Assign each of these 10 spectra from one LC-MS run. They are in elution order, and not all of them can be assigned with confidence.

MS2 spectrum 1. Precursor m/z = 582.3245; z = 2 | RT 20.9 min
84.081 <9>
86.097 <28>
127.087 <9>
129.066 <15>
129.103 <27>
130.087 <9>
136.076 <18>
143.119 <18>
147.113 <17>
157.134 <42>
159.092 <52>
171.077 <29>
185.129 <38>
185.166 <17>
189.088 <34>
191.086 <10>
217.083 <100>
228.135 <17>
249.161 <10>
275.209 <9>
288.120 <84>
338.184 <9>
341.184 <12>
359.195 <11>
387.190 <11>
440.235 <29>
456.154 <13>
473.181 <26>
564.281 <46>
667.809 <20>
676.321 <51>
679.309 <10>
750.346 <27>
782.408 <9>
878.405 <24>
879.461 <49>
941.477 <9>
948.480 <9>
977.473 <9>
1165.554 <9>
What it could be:
#1 IAEDPLHAVAK: tentative, 60%
#2 something else: tentative, 40%
Fragment ions: [(147.113, "y1 +K"), (185.129, "b2 +IA"), (129.103, "y1-H2O"), (130.087, "y1-NH3"), (157.134, "a2"), (84.081, "imm K-NH3"), (86.097, "imm L/I")]

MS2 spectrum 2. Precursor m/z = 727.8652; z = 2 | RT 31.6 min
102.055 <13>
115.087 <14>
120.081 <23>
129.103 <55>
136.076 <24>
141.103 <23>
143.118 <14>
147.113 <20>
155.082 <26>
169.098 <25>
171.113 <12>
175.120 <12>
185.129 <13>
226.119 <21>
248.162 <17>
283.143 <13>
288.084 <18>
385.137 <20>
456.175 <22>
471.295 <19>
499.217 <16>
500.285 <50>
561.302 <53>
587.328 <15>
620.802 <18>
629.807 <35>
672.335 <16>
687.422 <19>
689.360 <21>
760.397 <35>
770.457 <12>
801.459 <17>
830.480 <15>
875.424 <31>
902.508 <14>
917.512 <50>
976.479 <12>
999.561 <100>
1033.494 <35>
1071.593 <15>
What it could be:
#1 DGDPAPTTLNINAR: confident, 99%
Fragment ions: [(175.120, "y1 +R"), (587.328, "y5"), (801.459, "y7 +TL"), (902.508, "y8 +T"), (999.561, "y9 +P"), (500.285, "y9^2"), (288.084, "b3 +DGD"), (385.137, "b4 +P"), (456.175, "b5 +A")]

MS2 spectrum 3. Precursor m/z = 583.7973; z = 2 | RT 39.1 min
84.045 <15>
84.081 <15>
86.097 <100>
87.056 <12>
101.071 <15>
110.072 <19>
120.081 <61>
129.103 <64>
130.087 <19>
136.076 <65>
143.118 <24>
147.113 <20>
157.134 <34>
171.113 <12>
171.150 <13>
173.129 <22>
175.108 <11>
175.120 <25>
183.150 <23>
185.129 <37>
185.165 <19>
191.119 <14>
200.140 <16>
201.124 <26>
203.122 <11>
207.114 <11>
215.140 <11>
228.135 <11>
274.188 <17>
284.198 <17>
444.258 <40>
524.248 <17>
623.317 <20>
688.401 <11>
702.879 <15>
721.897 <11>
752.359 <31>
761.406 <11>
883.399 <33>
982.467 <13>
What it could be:
#1 LAVMEVYEGR: confident, 99%
Fragment ions: [(175.120, "y1 +R"), (524.248, "y4 +YEG"), (623.317, "y5 +V"), (752.359, "y6 +E"), (883.399, "y7 +M"), (982.467, "y8 +V"), (185.129, "b2 +LA"), (284.198, "b3 +V"), (157.134, "a2"), (143.118, "internal AV-CO"), (171.113, "internal AV"), (84.045, "imm E-H2O"), (86.097, "imm L/I"), (136.076, "imm Y")]

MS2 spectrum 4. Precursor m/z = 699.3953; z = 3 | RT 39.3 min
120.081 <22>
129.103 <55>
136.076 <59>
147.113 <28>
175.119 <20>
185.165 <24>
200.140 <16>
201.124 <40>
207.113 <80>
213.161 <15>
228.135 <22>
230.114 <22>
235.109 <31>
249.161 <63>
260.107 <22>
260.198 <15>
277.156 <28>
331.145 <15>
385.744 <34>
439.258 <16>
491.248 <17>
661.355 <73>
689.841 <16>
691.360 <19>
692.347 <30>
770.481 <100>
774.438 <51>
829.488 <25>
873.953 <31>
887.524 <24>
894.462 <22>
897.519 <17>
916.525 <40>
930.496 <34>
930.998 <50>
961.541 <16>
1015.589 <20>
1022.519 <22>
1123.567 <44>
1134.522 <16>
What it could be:
#1 GGATIKPVAGQTQLLGIDQTK: fairly confident, 90%
Fragment ions: [(147.113, "y1 +K"), (491.248, "y4 +DQT"), (661.355, "y6 +GI"), (774.438, "y7 +L"), (887.524, "y8 +L"), (1015.589, "y9 +Q"), (129.103, "y1-H2O")]

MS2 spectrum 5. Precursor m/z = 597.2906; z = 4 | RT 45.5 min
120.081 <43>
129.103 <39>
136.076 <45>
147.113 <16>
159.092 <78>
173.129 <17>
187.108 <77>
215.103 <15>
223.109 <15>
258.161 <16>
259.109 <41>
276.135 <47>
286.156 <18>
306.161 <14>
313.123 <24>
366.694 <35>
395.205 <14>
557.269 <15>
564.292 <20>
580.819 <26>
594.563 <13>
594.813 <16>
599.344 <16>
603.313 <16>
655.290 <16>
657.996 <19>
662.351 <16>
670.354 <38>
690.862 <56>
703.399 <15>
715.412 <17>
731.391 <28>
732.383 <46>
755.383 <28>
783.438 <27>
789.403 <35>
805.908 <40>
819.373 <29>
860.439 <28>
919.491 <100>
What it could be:
#1 DVEAPTYEHDVEAQVEEVKAK: fairly confident, 90%
Fragment ions: [(147.113, "y1 +K"), (703.399, "y6"), (805.908, "y14^2"), (657.996, "y17^3 +PTY"), (215.103, "b2 +DV"), (129.103, "y1-H2O"), (732.383, "y13-H2O^2"), (187.108, "a2"), (136.076, "imm Y")]

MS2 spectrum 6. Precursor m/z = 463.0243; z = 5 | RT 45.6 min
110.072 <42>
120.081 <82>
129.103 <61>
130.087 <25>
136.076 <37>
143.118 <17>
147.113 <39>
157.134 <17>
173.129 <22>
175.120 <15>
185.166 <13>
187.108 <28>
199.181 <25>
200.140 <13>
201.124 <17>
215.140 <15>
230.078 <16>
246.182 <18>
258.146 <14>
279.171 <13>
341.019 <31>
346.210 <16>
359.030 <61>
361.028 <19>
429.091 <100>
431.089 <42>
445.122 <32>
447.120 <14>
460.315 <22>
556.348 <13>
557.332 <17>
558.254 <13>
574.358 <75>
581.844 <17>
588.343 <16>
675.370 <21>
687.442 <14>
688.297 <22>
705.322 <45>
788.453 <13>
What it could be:
#1 INAHDC(+57.02)HYFDLHLSELAQK: fairly confident, 90%
Fragment ions: [(147.113, "y1 +K"), (346.210, "y3 +AQ"), (588.343, "y5 +EL"), (675.370, "y6 +S"), (788.453, "y7 +L"), (129.103, "y1-H2O"), (130.087, "y1-NH3"), (258.146, "y2-NH3"), (200.140, "a2"), (110.072, "imm H"), (120.081, "imm F"), (136.076, "imm Y")]

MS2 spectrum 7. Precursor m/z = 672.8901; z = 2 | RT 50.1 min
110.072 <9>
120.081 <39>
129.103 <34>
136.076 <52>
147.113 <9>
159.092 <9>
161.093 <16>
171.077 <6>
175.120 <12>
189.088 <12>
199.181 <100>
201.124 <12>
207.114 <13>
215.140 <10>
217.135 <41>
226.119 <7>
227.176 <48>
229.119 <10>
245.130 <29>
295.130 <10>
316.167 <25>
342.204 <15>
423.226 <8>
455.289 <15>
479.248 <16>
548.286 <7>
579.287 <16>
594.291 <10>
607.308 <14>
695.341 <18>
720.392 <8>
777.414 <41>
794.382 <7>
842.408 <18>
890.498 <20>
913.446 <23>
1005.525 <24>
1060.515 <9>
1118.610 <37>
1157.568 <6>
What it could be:
#1 IILDLGIQSGTSK: confident, 99%
Fragment ions: [(147.113, "y1 +K"), (479.248, "y5"), (607.308, "y6 +Q"), (720.392, "y7 +I"), (777.414, "y8 +G"), (890.498, "y9 +L"), (1005.525, "y10 +D"), (1118.610, "y11 +L"), (227.176, "b2 +II"), (455.289, "b4 +LD"), (129.103, "y1-H2O"), (199.181, "a2"), (161.093, "internal TS-CO"), (171.077, "internal TS-H2O"), (189.088, "internal TS"), (201.124, "internal LD-CO"), (229.119, "internal LD"), (342.204, "internal ILD")]

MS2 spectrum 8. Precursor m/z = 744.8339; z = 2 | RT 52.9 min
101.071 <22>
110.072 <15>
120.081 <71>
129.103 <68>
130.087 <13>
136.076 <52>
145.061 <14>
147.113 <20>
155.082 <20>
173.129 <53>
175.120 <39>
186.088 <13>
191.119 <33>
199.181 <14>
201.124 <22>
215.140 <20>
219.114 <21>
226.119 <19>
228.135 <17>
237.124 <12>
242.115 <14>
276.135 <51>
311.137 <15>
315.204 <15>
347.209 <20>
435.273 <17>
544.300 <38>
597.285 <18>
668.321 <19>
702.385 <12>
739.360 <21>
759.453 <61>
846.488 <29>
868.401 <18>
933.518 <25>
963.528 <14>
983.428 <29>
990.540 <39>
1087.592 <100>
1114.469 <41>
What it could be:
#1 AFGVMDEAAGMAYR: confident, 99%
Fragment ions: [(175.120, "y1 +R"), (597.285, "y5"), (668.321, "y6 +A"), (739.360, "y7 +A"), (868.401, "y8 +E"), (983.428, "y9 +D"), (1114.469, "y10 +M"), (219.114, "b2 +AF"), (276.135, "b3 +G"), (191.119, "a2"), (120.081, "imm F"), (136.076, "imm Y")]

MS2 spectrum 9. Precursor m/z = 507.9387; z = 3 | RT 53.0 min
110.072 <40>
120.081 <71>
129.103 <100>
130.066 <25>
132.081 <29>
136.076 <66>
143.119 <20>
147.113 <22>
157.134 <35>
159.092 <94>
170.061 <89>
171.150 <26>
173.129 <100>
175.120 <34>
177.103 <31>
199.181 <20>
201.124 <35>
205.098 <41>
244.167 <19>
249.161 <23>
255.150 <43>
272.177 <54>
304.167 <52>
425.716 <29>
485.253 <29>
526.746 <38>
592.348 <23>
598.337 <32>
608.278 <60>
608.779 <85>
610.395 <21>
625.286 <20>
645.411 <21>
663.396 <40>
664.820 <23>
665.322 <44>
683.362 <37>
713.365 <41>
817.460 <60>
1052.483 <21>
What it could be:
#1 GVNDDIAHADLLLR: tentative, 60%
#2 something else: tentative, 40%
Fragment ions: [(175.120, "y1 +R"), (683.362, "y12^2"), (129.103, "a2"), (110.072, "imm H")]

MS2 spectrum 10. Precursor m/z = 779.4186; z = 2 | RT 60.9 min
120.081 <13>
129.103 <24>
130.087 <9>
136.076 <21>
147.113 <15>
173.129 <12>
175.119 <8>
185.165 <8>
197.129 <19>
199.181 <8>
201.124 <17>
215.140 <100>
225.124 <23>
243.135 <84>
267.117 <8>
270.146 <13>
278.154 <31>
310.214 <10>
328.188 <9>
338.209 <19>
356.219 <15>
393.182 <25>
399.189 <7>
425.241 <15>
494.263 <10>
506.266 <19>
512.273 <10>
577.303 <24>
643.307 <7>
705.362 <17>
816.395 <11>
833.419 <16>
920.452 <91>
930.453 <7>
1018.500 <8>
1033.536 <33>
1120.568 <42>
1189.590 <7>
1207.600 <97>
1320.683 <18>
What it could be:
#1 IVDVLAEQADMVVR: tentative, 60%
#2 something else: tentative, 40%
Fragment ions: [(175.119, "y1 +R"), (1018.500, "y9"), (328.188, "b3 +IVD"), (930.453, "y8-NH3"), (185.165, "a2")]

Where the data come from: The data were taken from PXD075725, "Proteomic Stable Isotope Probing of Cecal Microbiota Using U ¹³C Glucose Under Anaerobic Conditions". The proteins underwent trypsin digestion. Run on Orbitrap Fusion Lumos, fragmented with HCD.